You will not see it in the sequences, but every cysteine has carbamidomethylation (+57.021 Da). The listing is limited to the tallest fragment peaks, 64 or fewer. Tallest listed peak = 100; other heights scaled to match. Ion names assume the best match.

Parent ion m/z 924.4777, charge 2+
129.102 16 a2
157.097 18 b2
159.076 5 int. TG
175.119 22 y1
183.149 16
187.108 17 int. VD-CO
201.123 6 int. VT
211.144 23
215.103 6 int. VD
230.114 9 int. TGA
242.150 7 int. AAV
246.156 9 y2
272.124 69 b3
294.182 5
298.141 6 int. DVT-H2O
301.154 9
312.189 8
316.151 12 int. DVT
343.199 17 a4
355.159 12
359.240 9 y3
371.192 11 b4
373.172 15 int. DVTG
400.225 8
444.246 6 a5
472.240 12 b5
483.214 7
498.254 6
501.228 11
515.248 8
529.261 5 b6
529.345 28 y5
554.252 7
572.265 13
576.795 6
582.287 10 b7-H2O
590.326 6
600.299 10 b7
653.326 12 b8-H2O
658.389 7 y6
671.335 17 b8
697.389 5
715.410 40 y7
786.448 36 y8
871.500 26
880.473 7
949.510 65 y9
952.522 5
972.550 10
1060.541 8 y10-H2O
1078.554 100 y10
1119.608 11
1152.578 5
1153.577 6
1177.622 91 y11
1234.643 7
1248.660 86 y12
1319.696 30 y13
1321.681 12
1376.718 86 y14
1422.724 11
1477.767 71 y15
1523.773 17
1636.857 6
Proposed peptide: GVDVTGAAVEYAGEGLLAR (0.99)
Modifications: none; Error: -0.9 ppm; Intensity explained: 78%; Order not fixed by the main ion series: G1-V2, G15-L16

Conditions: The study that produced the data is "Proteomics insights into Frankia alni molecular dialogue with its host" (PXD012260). The sample originates from Frankia alni ACN14a. Sample details: strain: ACN14a. Cleaved with trypsin. Tandem mass spectra were obtained on Q Exactive.